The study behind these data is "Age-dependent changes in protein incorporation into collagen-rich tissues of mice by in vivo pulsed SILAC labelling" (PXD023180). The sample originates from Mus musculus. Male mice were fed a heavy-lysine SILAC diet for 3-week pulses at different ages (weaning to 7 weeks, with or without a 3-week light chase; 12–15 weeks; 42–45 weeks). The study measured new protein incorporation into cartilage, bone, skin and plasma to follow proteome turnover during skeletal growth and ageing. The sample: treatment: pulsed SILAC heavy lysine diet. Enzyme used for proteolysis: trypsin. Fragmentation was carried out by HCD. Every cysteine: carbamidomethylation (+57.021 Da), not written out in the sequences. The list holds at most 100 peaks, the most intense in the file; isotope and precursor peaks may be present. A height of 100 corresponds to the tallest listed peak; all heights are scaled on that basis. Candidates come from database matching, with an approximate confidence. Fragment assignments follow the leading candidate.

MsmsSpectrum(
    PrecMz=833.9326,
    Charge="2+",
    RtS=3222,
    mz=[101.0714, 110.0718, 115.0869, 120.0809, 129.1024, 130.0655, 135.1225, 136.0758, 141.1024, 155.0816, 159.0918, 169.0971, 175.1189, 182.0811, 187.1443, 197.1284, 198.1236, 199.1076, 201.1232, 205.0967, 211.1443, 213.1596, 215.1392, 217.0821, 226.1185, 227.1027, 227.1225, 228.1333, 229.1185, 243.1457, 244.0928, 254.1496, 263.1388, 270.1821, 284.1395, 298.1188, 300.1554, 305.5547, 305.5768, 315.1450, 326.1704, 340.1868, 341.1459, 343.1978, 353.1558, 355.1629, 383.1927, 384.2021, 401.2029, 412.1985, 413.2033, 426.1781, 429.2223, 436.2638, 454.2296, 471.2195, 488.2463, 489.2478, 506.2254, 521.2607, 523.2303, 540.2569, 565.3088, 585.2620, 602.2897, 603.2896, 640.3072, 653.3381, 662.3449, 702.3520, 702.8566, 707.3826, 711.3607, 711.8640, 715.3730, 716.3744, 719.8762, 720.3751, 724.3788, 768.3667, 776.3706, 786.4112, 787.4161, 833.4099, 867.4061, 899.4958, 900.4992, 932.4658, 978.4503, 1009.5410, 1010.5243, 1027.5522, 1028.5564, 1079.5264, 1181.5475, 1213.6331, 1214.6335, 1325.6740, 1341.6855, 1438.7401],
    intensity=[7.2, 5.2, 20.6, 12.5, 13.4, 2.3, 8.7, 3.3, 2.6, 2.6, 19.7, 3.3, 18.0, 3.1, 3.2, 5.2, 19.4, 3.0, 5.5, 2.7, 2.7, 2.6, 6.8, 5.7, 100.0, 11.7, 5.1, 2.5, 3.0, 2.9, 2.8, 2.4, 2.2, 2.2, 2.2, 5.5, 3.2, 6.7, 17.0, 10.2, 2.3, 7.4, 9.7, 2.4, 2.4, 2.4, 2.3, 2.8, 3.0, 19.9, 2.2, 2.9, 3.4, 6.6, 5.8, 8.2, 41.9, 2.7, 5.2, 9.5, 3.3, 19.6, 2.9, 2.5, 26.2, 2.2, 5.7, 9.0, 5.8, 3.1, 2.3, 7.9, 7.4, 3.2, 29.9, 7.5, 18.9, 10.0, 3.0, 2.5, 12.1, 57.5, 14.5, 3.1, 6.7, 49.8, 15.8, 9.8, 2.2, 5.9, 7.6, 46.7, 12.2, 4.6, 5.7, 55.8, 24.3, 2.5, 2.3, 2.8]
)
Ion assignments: y1 +R = 175.1189 | y4 +PSE = 488.2463 | y5 +N = 602.2897 | y6 +L = 715.3730 | y7 +A = 786.4112 | y8 +L = 899.4958 | y9 +Q = 1027.5522 | y10 +W = 1213.6331 | y11 +Q = 1341.6855 | y12 +P = 1438.7401 | y12^2 = 719.8762 | b2 +LD = 229.1185 | b3 +P = 326.1704 | b4 +Q = 454.2296 | b5 +W = 640.3072 | b6 +Q = 768.3667 | y4-NH3 = 471.2195 | y5-NH3 = 585.2620 | y9-H2O = 1009.5410 | y9-NH3 = 1010.5243 | y11-H2O^2 = 662.3449 | y12-NH3^2 = 711.3607 | a2 = 201.1232 | PQ-CO internal = 198.1236 | SE internal = 217.0821 | PQ internal = 226.1185 | LN internal = 228.1333 | QW internal = 315.1450 | DPQ internal = 341.1459 | PQW internal = 412.1985 | PQWQ internal = 540.2569 | PQWQL internal = 653.3381 | PQWQLA internal = 724.3788 | Q immonium = 101.0714 | W immonium = 159.0918 | PQ internal isotope = 227.1225 | PQW internal isotope = 413.2033 | y4 isotope = 489.2478 | y5 isotope = 603.2896 | y12-NH3^2 isotope = 711.8640 | y6 isotope = 716.3744 | y12^2 isotope = 720.3751 | y7 isotope = 787.4161 | y8 isotope = 900.4992 | y9 isotope = 1028.5564 | y10 isotope = 1214.6335
Top candidate: LDPQWQLALNPSER (confident, 99%)
Monoisotopic mass: 1665.8475 Da | Mass error: +1.9 ppm | Matched intensity: 73% | Cleavages seen: 10 of 13 | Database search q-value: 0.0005 | Source protein: Ectonucleotide pyrophosphatase/phosphodiesterase family member 1 (Enpp1, P06802)